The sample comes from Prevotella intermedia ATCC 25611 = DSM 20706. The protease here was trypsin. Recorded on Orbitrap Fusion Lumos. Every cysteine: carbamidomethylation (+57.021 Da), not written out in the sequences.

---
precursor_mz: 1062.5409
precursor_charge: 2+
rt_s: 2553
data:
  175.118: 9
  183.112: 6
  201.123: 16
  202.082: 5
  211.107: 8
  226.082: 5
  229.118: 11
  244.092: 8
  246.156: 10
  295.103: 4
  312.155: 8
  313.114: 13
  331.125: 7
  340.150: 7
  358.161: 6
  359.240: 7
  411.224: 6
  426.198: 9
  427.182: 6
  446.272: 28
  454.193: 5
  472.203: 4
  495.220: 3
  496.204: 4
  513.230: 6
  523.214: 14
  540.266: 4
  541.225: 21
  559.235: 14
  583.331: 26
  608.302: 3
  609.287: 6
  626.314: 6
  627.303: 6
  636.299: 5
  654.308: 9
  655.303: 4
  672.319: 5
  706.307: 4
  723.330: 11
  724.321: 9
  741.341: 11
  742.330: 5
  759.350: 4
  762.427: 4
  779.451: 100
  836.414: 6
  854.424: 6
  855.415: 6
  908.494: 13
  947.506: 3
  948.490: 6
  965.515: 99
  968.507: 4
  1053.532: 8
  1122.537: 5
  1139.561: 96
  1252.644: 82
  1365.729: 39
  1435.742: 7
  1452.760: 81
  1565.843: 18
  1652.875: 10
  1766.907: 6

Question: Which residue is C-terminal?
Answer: The residue is arginine (R).

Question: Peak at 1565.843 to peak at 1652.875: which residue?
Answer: The gap equals 87.032 and corresponds to serine (S), which has a residue mass of 87.032.

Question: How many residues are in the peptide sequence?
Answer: The peptide has 19 residues.

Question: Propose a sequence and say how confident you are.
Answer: EVENSLSLLM[+15.9949]GEPVHNIAR (confidence 0.99)

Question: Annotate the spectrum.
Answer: y1 175.12, a2 201.12, int NS 202.08, b2-H2O 211.11, int EN-H2O 226.08, b2 229.12, int EN 244.09, y2 246.16, int ENS-H2O 313.11, int ENS 331.13, b3-H2O 340.15, b3 358.16, y3 359.24, b4-H2O 454.19, b4 472.20, b5-H2O 541.23, b5 559.24, b6-H2O 654.31, b6 672.32, b7-H2O 741.34, b7-NH3 742.33, b7 759.35, b8-H2O 854.42, b8-NH3 855.42, y17++ 948.49, precursor-H2O++ 1053.53, y10-NH3 1122.54, y10 1139.56, y11 1252.64, y12 1365.73, y13-NH3 1435.74, y13 1452.76, y14 1565.84, y15 1652.88, y16 1766.91

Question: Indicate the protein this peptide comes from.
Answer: Multidrug transporter (CTI18_05525, A0A2G8IBL4), residues 240 to 258.

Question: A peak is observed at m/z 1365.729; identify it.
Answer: Peak at m/z 1365.729, assigned y12: the last 12 residues (LLMGEPVHNIAR), charge 1+.